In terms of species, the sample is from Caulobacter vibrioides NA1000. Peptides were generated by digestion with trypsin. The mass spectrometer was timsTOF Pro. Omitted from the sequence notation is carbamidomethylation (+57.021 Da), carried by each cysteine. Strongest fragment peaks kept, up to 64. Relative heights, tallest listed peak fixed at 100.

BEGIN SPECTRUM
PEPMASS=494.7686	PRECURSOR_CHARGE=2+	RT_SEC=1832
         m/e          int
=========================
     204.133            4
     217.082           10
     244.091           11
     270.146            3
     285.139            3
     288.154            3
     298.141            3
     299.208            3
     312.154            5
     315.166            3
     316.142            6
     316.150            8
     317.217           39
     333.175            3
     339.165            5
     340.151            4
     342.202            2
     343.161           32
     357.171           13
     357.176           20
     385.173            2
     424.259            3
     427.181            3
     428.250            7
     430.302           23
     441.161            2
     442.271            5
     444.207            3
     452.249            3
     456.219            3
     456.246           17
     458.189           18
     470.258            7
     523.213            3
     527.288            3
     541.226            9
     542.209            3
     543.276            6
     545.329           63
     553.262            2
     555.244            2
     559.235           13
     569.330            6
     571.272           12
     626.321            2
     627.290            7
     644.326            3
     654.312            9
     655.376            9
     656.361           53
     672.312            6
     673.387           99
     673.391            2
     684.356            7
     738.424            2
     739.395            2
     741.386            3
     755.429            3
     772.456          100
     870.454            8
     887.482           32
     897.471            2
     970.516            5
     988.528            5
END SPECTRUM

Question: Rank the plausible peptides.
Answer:
1. TDVQDIIGK (confident, 99%)

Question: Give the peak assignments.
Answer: 204.133 y2, 317.217 y3, 430.302 y4, 545.329 y5, 673.387 y6, 772.456 y7, 887.482 y8, 217.082 b2, 316.150 b3, 444.207 b4, 559.235 b5, 672.312 b6, 299.208 y3-18, 655.376 y6-18, 656.361 y6-17, 755.429 y7-17, 870.454 y8-17, 298.141 b3-18, 427.181 b4-17, 541.226 b5-18, 542.209 b5-17, 654.312 b6-18, 288.154 a3, 644.326 a6, 988.528 parent, 244.091 internal-QD, 342.202 internal-DII, 343.161 internal-DVQ, 357.176 internal-QDI, 456.246 internal-VQDI, 458.189 internal-DVQD, 470.258 internal-QDII

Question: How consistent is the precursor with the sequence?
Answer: The computed m/z is 494.7691; the error is therefore -1.0 ppm.

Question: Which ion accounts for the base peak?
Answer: m/z 772.456 corresponds to y7, i.e. the last 7 residues (VQDIIGK), charge 1+.

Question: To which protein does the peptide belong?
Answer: TonB-dependent outer membrane receptor ChvT (chvT, A0A0H3CCA6), residues 931 to 939.

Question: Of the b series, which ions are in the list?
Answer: b2, b3, b4, b5 and b6.